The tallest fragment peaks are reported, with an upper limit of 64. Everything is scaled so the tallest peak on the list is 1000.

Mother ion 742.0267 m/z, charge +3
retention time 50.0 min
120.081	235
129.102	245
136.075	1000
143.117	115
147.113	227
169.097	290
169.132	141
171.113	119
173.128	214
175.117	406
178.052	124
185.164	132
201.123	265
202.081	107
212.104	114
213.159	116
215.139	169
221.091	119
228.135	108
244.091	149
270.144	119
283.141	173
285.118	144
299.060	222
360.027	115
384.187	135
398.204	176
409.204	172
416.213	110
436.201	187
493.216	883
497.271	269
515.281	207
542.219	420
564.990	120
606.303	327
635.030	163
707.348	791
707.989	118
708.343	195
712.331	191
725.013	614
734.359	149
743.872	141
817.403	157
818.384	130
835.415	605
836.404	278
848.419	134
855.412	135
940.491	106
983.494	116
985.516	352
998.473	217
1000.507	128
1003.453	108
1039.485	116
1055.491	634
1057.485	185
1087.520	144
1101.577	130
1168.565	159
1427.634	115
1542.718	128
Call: VTGGSIPANSGDLGYQTIGC(+57.02)TR, 99%
Mods: carbamidomethylation on C20
Elemental formula: C92H150N28O34S
Calculated monoisotopic mass: 2223.0590 Da
Precursor error: -0.3 ppm
Share of listed intensity explained: 59%
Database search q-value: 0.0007
Residues the ladder does not order: V1-T2, G3-I6, P7-N9, S10-D12, C20-T21
Marked peaks:
120.081	235 ?
129.102	245 ?
136.075	1000 imm Y
143.117	115 internal-LG-CO
147.113	227 ?
169.097	290 internal-PA
169.132	141 ?
171.113	119 internal-LG
173.128	214 a2
175.117	406 y1
178.052	124 ?
185.164	132 ?
201.123	265 b2
202.081	107 internal-NS
212.104	114 ?
213.159	116 ?
215.139	169 internal-TI
221.091	119 internal-GY
228.135	108 ?
244.091	149 ?
270.144	119 ?
283.141	173 internal-PAN
285.118	144 ?
299.060	222 ?
360.027	115 ?
384.187	135 b5-H2O
398.204	176 ?
409.204	172 y7-H2O++
416.213	110 ?
436.201	187 y3
493.216	883 y4
497.271	269 b6-H2O
515.281	207 b6
542.219	420 internal-PANSGD
564.990	120 ?
606.303	327 y5
635.030	163 ?
707.348	791 y6
707.989	118 ?
708.343	195 ?
712.331	191 ?
725.013	614 ?
734.359	149 ?
743.872	141 ?
817.403	157 y7-H2O
818.384	130 y7-NH3
835.415	605 y7
836.404	278 ?
848.419	134 ?
855.412	135 y16++
940.491	106 ?
983.494	116 ?
985.516	352 ?
998.473	217 y8
1000.507	128 ?
1003.453	108 ?
1039.485	116 b12-NH3
1055.491	634 y9
1057.485	185 ?
1087.520	144 ?
1101.577	130 ?
1168.565	159 y10
1427.634	115 y13
1542.718	128 ?

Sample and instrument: Sample conditions: material: tomb wall material. For digestion, trypsin was used. The experiment used Orbitrap Exploris 480 as its mass spectrometer.